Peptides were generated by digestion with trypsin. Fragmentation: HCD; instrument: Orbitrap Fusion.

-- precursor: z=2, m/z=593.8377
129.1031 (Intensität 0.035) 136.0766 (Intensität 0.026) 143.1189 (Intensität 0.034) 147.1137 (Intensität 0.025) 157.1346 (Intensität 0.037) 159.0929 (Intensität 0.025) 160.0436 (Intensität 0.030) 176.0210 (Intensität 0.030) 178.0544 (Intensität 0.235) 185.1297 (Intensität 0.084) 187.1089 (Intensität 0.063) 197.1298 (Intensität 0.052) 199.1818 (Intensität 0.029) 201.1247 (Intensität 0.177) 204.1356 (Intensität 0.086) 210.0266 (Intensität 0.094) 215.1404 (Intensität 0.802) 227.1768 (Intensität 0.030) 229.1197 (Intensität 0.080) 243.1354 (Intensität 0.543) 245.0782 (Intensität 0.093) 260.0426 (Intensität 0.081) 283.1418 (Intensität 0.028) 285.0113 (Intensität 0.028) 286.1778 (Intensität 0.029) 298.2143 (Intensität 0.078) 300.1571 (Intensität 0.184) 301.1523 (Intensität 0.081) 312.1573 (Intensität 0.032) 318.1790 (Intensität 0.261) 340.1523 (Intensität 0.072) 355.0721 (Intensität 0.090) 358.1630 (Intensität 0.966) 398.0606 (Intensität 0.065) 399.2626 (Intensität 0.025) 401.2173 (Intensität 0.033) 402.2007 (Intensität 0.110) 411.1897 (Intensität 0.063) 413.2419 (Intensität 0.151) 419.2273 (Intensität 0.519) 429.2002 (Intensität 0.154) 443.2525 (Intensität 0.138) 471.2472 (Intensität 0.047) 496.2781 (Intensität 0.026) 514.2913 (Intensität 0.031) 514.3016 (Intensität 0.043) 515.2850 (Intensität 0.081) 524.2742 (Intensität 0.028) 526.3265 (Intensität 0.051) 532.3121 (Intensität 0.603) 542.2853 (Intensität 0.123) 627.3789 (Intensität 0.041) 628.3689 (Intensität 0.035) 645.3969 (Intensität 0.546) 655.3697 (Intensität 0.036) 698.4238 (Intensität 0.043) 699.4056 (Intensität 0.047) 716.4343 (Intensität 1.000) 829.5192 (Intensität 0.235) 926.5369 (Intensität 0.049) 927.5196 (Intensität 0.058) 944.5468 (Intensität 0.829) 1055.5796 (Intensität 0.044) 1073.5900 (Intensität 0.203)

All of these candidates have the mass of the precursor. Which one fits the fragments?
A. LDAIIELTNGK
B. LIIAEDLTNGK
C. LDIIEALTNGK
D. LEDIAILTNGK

D, namely LEDIAILTNGK. A count of matched b and y ions gives 11 for A, 8 for B, 8 for C and 15 for D.

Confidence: very high
Annotation: y1-H2O = 129.1031, y1 = 147.1137, int IA-CO = 157.1346, int IA = 185.1297, y2-NH3 = 187.1089, int IL-CO = 199.1818, int DI-CO = 201.1247, y2 = 204.1356, a2 = 215.1404, int IL = 227.1768, int DI = 229.1197, b2 = 243.1354, int ED = 245.0782, int IAI = 298.2143, int DIA = 300.1571, y3-NH3 = 301.1523, y3 = 318.1790, b3-H2O = 340.1523, b3 = 358.1630, int AILT = 399.2626, y4-H2O = 401.2173, y4-NH3 = 402.2007, int DIAI = 413.2419, y4 = 419.2273, int EDIA = 429.2002, a4 = 443.2525, b4 = 471.2472, a5 = 514.2913, y5-H2O = 514.3016, y5-NH3 = 515.2850, b5-H2O = 524.2742, y5 = 532.3121, b5 = 542.2853, a6 = 627.3789, y6-NH3 = 628.3689, y6 = 645.3969, b6 = 655.3697, y7-H2O = 698.4238, y7-NH3 = 699.4056, y7 = 716.4343, y8 = 829.5192, y9-H2O = 926.5369, y9-NH3 = 927.5196, y9 = 944.5468, y10-H2O = 1055.5796, y10 = 1073.5900